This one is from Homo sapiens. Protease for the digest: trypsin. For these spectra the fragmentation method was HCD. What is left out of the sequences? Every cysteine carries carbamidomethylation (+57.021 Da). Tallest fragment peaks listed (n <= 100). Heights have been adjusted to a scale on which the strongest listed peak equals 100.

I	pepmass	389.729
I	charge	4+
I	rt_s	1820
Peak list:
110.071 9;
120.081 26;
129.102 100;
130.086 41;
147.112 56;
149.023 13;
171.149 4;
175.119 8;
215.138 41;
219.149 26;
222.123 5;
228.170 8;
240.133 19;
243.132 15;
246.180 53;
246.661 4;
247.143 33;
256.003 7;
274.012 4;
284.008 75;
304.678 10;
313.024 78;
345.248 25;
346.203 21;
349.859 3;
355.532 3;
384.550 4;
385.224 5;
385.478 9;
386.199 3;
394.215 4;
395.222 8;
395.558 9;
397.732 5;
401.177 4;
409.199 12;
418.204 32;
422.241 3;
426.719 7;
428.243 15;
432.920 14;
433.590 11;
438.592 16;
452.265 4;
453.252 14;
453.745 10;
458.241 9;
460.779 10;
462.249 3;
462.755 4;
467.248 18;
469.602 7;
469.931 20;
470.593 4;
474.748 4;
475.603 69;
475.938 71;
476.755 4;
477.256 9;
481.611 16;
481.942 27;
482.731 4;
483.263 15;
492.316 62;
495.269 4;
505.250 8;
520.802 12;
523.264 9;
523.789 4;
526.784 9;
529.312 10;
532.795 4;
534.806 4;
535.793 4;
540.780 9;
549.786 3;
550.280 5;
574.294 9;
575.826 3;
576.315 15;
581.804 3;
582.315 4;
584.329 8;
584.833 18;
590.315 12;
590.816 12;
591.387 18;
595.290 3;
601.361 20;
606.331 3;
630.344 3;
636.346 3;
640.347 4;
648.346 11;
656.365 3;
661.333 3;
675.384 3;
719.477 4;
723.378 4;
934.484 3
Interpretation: LEKQHSNKVFVVK
ID confidence: 99%
Alternative assignments: none
Mods: none
Chemical formula: C71H118N20O19
Calculated mass: 1554.8882 Da
Matched intensity: 44%
Cleavages seen: 11 of 12
Species: Homo sapiens
Peak annotations:
110.071 → imm H
120.081 → imm F
129.102 → y1-H2O
130.086 → y1-NH3
147.112 → y1
215.138 → a2
228.170 → y2-H2O
243.132 → b2
246.180 → y2
246.661 → y4^2+
345.248 → y3
355.532 → b9^3+
385.224 → p-H2O^4+
385.478 → p-NH3^4+
386.199 → EKQ internal
438.592 → y11^3+
452.265 → y8-NH3^2+
460.779 → y8^2+
470.593 → b12^3+
474.748 → b8-NH3^2+
481.611 → y12^3+
481.942 → y12^3+ isotope
483.263 → b8^2+
492.316 → y4
520.802 → y9-NH3^2+
523.264 → EKQH internal
523.789 → b9-H2O^2+
529.312 → y9^2+
532.795 → b9^2+
584.329 → y10-H2O^2+
584.833 → y10-NH3^2+
591.387 → y5
606.331 → b10^2+
636.346 → b5
719.477 → y6
723.378 → b6